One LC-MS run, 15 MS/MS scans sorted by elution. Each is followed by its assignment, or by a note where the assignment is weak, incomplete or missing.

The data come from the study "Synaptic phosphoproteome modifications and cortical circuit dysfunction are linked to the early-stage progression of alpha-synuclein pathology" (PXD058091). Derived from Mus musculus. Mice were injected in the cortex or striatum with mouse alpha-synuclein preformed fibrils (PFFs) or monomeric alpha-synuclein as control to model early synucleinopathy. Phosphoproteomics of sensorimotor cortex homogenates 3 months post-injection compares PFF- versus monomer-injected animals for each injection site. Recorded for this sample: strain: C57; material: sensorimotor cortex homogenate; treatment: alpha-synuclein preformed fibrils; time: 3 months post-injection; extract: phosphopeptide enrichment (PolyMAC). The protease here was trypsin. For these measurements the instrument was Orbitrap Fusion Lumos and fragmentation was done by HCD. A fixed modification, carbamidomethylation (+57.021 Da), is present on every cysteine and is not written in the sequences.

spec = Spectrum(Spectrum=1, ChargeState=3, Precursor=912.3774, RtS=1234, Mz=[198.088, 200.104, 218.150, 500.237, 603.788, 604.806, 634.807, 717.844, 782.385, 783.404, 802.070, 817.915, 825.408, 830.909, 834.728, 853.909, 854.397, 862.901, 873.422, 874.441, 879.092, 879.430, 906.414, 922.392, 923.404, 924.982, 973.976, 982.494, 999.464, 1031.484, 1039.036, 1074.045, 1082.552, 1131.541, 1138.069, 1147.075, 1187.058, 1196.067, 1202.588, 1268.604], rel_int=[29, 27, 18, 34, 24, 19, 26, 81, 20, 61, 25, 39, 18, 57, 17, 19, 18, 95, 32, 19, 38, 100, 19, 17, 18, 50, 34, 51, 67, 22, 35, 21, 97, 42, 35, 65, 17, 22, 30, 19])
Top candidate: SS(ph)PDS(ph)PENTPPPTPTAPSSGSQHSGR
Confidence: doubtful, 20%
Could also be: S(ph)SPDS(ph)PENTPPPTPTAPSSGSQHSGR [doubtful, 10%]; SSPDS(ph)PENT(ph)PPPTPTAPSSGSQHSGR [doubtful, 10%]; S(ph)S(ph)PDSPENTPPPTPTAPSSGSQHSGR [doubtful, 10%]; something else [tentative, 50%]
Peak annotations, assuming the first: y10^2+ at 500.237, y13^2+ at 634.807, y16^2+ at 782.385, y17^2+ at 830.909, y10 at 999.464, y13 at 1268.604

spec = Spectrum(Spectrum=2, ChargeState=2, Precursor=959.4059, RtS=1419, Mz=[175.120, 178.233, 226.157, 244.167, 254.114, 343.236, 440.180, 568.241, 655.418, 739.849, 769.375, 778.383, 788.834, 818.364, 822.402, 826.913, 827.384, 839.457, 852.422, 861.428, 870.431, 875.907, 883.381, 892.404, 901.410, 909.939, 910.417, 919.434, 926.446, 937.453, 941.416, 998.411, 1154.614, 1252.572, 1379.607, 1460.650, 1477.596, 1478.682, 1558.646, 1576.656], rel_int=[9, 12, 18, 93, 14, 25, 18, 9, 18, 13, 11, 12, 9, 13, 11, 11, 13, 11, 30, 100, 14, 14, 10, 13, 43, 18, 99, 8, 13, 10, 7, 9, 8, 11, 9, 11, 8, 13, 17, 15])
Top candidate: S(ph)PSADQSLDDS(ph)PSKVPK
Confidence: confident, 98%
Chemical formula: C73H122N20O36P2
Explained intensity: 59%
Bond coverage: 8 of 16
Protein's organism: Mus musculus
Peak annotations: y2-H2O at 226.157, y2 at 244.167, b3-H3PO4 at 254.114, y3 at 343.236, b5-H3PO4 at 440.180, b6-H3PO4 at 568.241, y6 at 655.418, y15-H3PO4^2+ at 778.383, b15-H3PO4^2+ at 788.834, y15-H2O^2+ at 818.364, y7 at 822.402, y16-H3PO4^2+ at 826.913, y15^2+ at 827.384, y8-H3PO4 at 839.457, y16^2+ at 875.907, b9-H3PO4 at 883.381, precursor-H3PO4^2+ at 910.417, y8-H2O at 919.434, y8 at 937.453, b10-H3PO4 at 998.411, y11-H3PO4 at 1154.614, y11 at 1252.572, b14-H3PO4 at 1477.596, b15-H3PO4 at 1576.656

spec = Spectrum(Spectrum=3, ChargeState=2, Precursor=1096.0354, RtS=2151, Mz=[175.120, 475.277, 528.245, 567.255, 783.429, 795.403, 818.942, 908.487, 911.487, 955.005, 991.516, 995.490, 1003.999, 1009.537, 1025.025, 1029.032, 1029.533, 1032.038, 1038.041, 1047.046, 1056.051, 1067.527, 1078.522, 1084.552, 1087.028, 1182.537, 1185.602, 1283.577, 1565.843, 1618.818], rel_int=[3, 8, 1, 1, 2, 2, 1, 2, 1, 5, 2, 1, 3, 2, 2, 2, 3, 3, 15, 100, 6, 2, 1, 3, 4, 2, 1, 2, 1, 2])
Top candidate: SPSGGAAGPLLTPS(ph)QSLDGSRR
Confidence: tentative, 45%
Could also be: SPSGGAAGPLLTPSQS(ph)LDGSRR [tentative, 45%]
Protein's organism: Mus musculus
Peak annotations, assuming the first: y1 at 175.120, y4 at 475.277, b7 at 528.245, b8-H2O at 567.255, y15-H3PO4^2+ at 783.429, b10 at 795.403, y16-H3PO4^2+ at 818.942, b11 at 908.487, y19-H3PO4^2+ at 911.487, y20-H3PO4^2+ at 955.005, b12-H2O at 991.516, y20-NH3^2+ at 995.490, y20^2+ at 1003.999, b12 at 1009.537, precursor-H3PO4^2+ at 1047.046, y10-H3PO4 at 1084.552, precursor-H2O^2+ at 1087.028, y10 at 1182.537, y11-H3PO4 at 1185.602, y11 at 1283.577, y15-H3PO4 at 1565.843, b18-H3PO4 at 1618.818

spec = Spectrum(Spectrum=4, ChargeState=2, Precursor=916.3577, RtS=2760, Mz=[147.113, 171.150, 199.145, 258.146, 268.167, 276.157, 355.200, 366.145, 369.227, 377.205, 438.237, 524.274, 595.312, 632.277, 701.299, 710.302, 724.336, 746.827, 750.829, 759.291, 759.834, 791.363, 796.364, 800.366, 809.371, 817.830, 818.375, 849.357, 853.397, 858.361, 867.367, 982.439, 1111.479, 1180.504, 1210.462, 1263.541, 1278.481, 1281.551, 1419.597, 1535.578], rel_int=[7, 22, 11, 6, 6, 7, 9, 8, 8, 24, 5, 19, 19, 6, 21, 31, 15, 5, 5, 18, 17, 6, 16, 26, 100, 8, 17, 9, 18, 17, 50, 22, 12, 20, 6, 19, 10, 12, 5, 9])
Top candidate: VVS(ph)STS(ph)EEEEAFTEK
Confidence: fairly confident, 95%
Chemical formula: C70H112N16O37P2
Explained intensity: 47%
Bond coverage: 11 of 14
Protein's organism: Mus musculus
Peak annotations: y1 at 147.113, a2 at 171.150, b2 at 199.145, y2-H2O at 258.146, b3-H3PO4 at 268.167, y2 at 276.157, b4-H3PO4 at 355.200, b3 at 366.145, y3 at 377.205, y4 at 524.274, y5 at 595.312, y14-H3PO4^2+ at 817.830, y7 at 853.397, precursor-H3PO4^2+ at 867.367, y8 at 982.439, y9 at 1111.479, y10-H3PO4 at 1180.504, b11-H3PO4 at 1210.462, y10 at 1278.481, y11-H3PO4 at 1281.551, y13-H3PO4 at 1535.578

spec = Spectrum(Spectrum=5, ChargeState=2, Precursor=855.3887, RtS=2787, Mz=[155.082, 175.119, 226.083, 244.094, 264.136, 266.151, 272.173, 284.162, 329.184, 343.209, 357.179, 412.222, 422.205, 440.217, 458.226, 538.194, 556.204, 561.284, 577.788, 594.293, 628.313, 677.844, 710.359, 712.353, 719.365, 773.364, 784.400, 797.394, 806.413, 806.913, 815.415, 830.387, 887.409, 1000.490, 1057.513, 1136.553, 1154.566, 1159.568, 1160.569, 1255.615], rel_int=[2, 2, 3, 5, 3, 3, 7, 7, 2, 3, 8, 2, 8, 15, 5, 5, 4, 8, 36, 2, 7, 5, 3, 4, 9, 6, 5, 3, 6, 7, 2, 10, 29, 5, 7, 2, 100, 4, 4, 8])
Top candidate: SSS(ph)LTPGLGGPDSMAPR
Confidence: leaning, 80%
Could also be: SS(ph)SLTPGLGGPDSMAPR [doubtful, 10%]; S(ph)SSLTPGLGGPDSMAPR [doubtful, 5%]
Protein's organism: Mus musculus
Peak annotations, assuming the first: internal PG at 155.082, y1 at 175.119, b3-H3PO4 at 244.094, y2 at 272.173, y3 at 343.209, b4-H3PO4 at 357.179, b5-H3PO4 at 458.226, b5-H2O at 538.194, b5 at 556.204, y5 at 561.284, y12^2+ at 577.788, y13^2+ at 628.313, y15-H3PO4^2+ at 719.365, y7 at 773.364, y8 at 830.387, y9 at 887.409, y10 at 1000.490, y11 at 1057.513, y12-H2O at 1136.553, y12 at 1154.566, y13 at 1255.615

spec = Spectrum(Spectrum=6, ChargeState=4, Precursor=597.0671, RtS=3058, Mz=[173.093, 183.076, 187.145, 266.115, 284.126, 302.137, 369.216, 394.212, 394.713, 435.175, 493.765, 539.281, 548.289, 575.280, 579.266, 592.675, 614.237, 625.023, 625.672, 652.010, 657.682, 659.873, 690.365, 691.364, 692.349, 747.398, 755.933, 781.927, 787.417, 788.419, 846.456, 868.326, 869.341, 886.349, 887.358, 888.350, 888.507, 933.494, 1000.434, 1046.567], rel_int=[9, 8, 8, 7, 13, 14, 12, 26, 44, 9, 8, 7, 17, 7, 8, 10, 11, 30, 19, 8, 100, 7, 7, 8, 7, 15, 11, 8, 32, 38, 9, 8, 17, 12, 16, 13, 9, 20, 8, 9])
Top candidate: EATLPPVS(ph)PPKAALSVDEVEKK
Confidence: fairly confident, 90%
Chemical formula: C103H174N25O37P
Explained intensity: 33%
Bond coverage: 6 of 21
Protein's organism: Mus musculus
Peak annotations: a2 at 173.093, b2-H2O at 183.076, b3-H2O at 284.126, b3 at 302.137, y18^3+ at 657.682, y6 at 747.398, y14^2+ at 755.933, y7 at 846.456, y17-H3PO4^2+ at 888.507, y8 at 933.494

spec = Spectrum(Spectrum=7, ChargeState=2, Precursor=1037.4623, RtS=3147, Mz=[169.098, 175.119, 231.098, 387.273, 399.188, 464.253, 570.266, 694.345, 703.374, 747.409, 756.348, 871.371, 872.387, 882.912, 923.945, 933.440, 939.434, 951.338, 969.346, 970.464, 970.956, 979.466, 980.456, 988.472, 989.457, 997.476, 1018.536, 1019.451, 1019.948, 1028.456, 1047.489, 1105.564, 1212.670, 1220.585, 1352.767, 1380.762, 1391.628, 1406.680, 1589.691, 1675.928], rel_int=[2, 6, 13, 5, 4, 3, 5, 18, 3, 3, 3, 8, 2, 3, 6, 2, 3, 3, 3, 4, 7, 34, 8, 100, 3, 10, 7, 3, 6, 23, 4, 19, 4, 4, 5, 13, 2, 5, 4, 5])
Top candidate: ETRNS(ph)WDSPAFSNDVIR
Confidence: fairly confident, 85%
Could also be: ET(ph)RNSWDSPAFSNDVIR [doubtful, 15%]
Chemical formula: C85H129N26O33P
Explained intensity: 59%
Bond coverage: 8 of 16
Protein's organism: Mus musculus
Peak annotations, assuming the first: internal PA at 169.098, y1 at 175.119, b2 at 231.098, y3 at 387.273, b5-H3PO4 at 570.266, y6 at 703.374, b6-H3PO4 at 756.348, b7-H3PO4 at 871.371, y16-H3PO4^2+ at 923.945, b7-H2O at 951.338, b7 at 969.346, precursor-H3PO4^2+ at 988.472, y9 at 1018.536, precursor-H2O^2+ at 1028.456, y10 at 1105.564, y11 at 1220.585, y12 at 1406.680

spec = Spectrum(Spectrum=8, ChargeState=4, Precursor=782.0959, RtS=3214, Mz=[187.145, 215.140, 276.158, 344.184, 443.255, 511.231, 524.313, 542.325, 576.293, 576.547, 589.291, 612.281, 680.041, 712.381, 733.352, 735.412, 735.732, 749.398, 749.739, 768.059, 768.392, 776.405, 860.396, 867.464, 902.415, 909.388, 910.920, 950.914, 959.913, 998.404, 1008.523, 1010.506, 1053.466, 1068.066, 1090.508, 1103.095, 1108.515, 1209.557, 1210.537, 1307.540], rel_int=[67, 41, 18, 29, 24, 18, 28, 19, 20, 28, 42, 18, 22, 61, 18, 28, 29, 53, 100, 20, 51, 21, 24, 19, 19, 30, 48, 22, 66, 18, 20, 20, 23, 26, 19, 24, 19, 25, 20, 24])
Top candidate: TLEVVSPS(ph)QSVTGSAGHTPYYQS(ph)PTDEK
Confidence: tentative, 45%
Could also be: TLEVVS(ph)PSQSVTGSAGHTPYYQS(ph)PTDEK [doubtful, 35%]; TLEVVSPSQS(ph)VTGSAGHTPYYQS(ph)PTDEK [doubtful, 10%]
Protein's organism: Mus musculus
Peak annotations, assuming the first: a2 at 187.145, b2 at 215.140, y2 at 276.158, b3 at 344.184, b4 at 443.255, b5-H2O at 524.313, b5 at 542.325, y5 at 589.291, y16-H3PO4^2+ at 860.396, y16^2+ at 909.388, y17-H3PO4^2+ at 910.920, y17-H2O^2+ at 950.914, y17^2+ at 959.913, b10-H2O at 1090.508, b10 at 1108.515, y10-H3PO4 at 1209.557, y10 at 1307.540

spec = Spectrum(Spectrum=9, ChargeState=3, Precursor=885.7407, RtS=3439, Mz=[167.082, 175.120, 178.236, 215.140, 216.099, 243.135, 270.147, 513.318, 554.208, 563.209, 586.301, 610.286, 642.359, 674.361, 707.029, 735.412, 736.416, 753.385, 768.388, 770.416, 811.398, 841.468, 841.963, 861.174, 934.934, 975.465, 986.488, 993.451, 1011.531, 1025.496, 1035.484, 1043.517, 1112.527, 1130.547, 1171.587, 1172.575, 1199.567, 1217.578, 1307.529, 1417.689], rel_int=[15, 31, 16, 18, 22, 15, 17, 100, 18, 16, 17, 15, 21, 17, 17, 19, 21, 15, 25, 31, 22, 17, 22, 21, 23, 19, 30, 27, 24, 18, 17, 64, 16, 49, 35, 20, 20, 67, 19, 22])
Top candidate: TNS(ph)PDLDSQSLSLSSGTDQEPLQR
Confidence: leaning, 80%
Could also be: TNSPDLDS(ph)QSLSLSSGTDQEPLQR [doubtful, 5%]; something else [doubtful, 15%]
Protein's organism: Mus musculus
Peak annotations, assuming the first: y1 at 175.120, b2 at 216.099, y4 at 513.318, b6-H3PO4 at 610.286, y5 at 642.359, y6-NH3 at 753.385, y6 at 770.416, y8 at 986.488, y9-H2O at 1025.496, y9 at 1043.517, y10-H2O at 1112.527, y10 at 1130.547, y11-H2O at 1199.567, y11 at 1217.578, b12-H2O at 1307.529, y13 at 1417.689

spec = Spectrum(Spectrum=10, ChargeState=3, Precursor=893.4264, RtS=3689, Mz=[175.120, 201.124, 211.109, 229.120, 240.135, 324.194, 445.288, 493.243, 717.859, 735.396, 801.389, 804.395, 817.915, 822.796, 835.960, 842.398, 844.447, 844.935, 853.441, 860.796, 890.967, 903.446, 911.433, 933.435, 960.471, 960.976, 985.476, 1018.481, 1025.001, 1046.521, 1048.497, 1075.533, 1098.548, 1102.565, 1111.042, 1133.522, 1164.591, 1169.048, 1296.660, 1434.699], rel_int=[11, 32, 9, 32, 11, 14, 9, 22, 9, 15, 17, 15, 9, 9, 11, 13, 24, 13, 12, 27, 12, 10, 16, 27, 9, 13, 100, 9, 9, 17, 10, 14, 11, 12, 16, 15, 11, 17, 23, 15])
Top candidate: EVIATEDVASLSS(ph)PTLPSSSLSHDR
Confidence: tentative, 60%
Could also be: EVIATEDVAS(ph)LSSPTLPSSSLSHDR [doubtful, 15%]; EVIATEDVASLS(ph)SPTLPSSSLSHDR [doubtful, 10%]
Protein's organism: Mus musculus
Peak annotations, assuming the first: y1 at 175.120, a2 at 201.124, b2-H2O at 211.109, b2 at 229.120, b3-H2O at 324.194, y9^2+ at 493.243, y7 at 801.389, y17^2+ at 911.433, y9 at 985.476, y19^2+ at 1018.481, y10 at 1098.548, y21^2+ at 1133.522, y22^2+ at 1169.048, y12 at 1296.660

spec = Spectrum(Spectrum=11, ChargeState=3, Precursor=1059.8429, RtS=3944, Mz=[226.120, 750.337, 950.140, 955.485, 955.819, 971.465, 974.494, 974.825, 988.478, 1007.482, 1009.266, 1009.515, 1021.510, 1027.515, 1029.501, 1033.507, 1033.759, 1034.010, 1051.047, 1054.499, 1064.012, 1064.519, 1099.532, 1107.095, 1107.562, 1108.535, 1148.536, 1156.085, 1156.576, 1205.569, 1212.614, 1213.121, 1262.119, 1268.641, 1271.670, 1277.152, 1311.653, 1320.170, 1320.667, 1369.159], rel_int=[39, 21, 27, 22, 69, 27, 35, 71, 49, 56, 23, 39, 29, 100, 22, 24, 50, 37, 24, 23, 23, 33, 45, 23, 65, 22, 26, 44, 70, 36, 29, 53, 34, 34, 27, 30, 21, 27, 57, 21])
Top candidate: SAGPQSQLLASVIAEKSRS(ph)PSTES(ph)QLMSK
Confidence: doubtful, 10%
Could also be: SAGPQSQLLASVIAEKSRSPSTES(ph)QLMS(ph)K [doubtful, 5%]; SAGPQSQLLASVIAEKSRS(ph)PSTESQLMS(ph)K [doubtful, 5%]; SAGPQSQLLAS(ph)VIAEKSRSPSTES(ph)QLMSK [doubtful, 5%]; something else [leaning, 75%]
Peak annotations, assuming the first: y13-H3PO4^2+ at 750.337, y19-H3PO4^2+ at 1064.012, y19-H3PO4^2+ iso1 at 1064.519, y20-H3PO4^2+ at 1099.532, y20^2+ at 1148.536, y21-H3PO4^2+ at 1156.085, y22-H3PO4^2+ at 1212.614, y22-H3PO4^2+ iso1 at 1213.121, y24-H3PO4^2+ at 1320.170, y24-H3PO4^2+ iso1 at 1320.667, y24^2+ at 1369.159

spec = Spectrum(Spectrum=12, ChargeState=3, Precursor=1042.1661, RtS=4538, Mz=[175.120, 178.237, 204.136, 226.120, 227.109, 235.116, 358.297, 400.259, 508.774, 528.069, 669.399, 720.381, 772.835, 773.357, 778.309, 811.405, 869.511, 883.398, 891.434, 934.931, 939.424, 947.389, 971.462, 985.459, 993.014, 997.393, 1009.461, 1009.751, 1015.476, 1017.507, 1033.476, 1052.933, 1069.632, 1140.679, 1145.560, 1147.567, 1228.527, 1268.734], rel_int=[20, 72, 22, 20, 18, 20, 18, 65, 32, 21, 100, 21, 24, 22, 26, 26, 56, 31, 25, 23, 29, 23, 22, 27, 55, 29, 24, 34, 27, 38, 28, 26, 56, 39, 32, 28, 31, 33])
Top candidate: SAPSS(ph)PTLDCEKMDSAVQASLSLPATPVGK
Confidence: doubtful, 30%
Could also be: SAPSSPTLDCEKMDS(ph)AVQASLSLPATPVGK [doubtful, 10%]; S(ph)APSSPTLDCEKMDSAVQASLSLPATPVGK [doubtful, 10%]; SAPS(ph)SPTLDCEKMDSAVQASLSLPATPVGK [doubtful, 5%]; something else [tentative, 45%]
Peak annotations, assuming the first: y2 at 204.136, y4 at 400.259, y7 at 669.399, y9 at 869.511, y11 at 1069.632, y12 at 1140.679, y13 at 1268.734

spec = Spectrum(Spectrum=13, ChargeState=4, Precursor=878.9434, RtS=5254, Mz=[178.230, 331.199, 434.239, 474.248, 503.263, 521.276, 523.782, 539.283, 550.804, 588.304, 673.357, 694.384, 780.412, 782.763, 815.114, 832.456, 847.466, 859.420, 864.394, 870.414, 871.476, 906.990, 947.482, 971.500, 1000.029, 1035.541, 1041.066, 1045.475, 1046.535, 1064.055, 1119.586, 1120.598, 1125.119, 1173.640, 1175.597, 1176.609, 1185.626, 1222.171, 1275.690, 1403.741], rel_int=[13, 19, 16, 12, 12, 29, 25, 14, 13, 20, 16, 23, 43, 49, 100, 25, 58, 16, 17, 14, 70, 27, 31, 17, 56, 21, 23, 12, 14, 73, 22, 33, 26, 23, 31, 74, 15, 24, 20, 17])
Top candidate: VS(ph)PPASPTLDVELGAGEAPLQGAVGPELPLGGSHGR
Confidence: tentative, 55%
Could also be: VSPPAS(ph)PTLDVELGAGEAPLQGAVGPELPLGGSHGR [doubtful, 25%]; VSPPASPT(ph)LDVELGAGEAPLQGAVGPELPLGGSHGR [doubtful, 10%]
Protein's organism: Mus musculus
Peak annotations, assuming the first: b5-H3PO4 at 434.239, y10-NH3^2+ at 503.263, b6-H3PO4 at 521.276, y8 at 780.412, b9-H3PO4 at 832.456, y18^2+ at 871.476, y19^2+ at 906.990, b10-H3PO4 at 947.482, y20^2+ at 971.500, y21^2+ at 1000.029, y22^2+ at 1035.541, b10 at 1045.475, b11-H3PO4 at 1046.535, y23^2+ at 1064.055, y11 at 1119.586, y24^2+ at 1120.598, b12-H3PO4 at 1175.597, y12 at 1176.609, y13 at 1275.690, y15 at 1403.741

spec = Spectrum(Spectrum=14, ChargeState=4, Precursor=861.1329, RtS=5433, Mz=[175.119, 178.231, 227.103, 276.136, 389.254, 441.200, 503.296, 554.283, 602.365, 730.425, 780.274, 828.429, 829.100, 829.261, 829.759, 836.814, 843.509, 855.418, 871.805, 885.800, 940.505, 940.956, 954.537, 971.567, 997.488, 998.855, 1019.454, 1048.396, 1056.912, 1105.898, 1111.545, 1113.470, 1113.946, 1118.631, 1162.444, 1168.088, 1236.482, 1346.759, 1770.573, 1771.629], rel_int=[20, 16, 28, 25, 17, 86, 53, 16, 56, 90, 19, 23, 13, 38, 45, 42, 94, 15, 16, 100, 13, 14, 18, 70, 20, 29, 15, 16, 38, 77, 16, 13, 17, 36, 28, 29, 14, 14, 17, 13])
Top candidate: KAS(ph)DDGGDS(ph)PEHDADIPEVDLFQLQVNTLR
Confidence: fairly confident, 90%
Chemical formula: C139H219N39O59P2
Explained intensity: 83%
Bond coverage: 13 of 29
Protein's organism: Mus musculus
Peak annotations: y1 at 175.119, internal PE at 227.103, internal FQ at 276.136, y3 at 389.254, internal PEVD at 441.200, y4 at 503.296, internal PEVDL at 554.283, y5 at 602.365, y6 at 730.425, b15-H3PO4^2+ at 780.274, b15^2+ at 829.261, b15^2+ iso1 at 829.759, b16-H3PO4^2+ at 836.814, y7 at 843.509, b16^2+ at 885.800, y8-NH3 at 954.537, y8 at 971.567, b18^2+ at 998.855, b19^2+ at 1048.396, b20-H3PO4^2+ at 1056.912, b20^2+ at 1105.898, y9 at 1118.631, b21^2+ at 1162.444, y20-NH3^2+ at 1168.088, y11 at 1346.759, b16 at 1770.573

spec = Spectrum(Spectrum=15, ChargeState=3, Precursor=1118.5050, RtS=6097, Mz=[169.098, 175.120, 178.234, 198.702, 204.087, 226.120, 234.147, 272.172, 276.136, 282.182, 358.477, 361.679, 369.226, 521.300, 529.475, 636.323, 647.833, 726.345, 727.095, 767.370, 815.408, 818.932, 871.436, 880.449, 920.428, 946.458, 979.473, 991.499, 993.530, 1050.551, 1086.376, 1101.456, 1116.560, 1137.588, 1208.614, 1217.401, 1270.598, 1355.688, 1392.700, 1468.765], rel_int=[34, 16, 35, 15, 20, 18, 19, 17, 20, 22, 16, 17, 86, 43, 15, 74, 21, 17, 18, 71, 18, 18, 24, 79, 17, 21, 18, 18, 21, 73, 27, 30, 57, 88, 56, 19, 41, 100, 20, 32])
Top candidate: TTTS(ph)EELEDMLESGNPAIFASGIIMDSSISK
Confidence: tentative, 40%
Could also be: T(ph)TTSEELEDMLESGNPAIFASGIIMDSSISK [doubtful, 15%]; TTT(ph)SEELEDMLESGNPAIFASGIIMDSSISK [doubtful, 15%]; TT(ph)TSEELEDMLESGNPAIFASGIIMDSSISK [doubtful, 15%]; something else [doubtful, 15%]
Protein's organism: Mus musculus
Peak annotations, assuming the first: internal PA at 169.098, y2 at 234.147, internal PAI at 282.182, y5 at 521.300, y6 at 636.323, y7 at 767.370, y16^2+ at 818.932, y8 at 880.449, y9 at 993.530, y10 at 1050.551, b9 at 1086.376, y11 at 1137.588, y12 at 1208.614, y13 at 1355.688, y14 at 1468.765
Looks chimeric with: GFAFDCDDVNFTTDNLCFVGLMSMIDPPR [z=3] - y1 at 175.120, y2 at 272.172, b3 at 276.136, y3 at 369.226, y7 at 815.408, y10 at 1116.560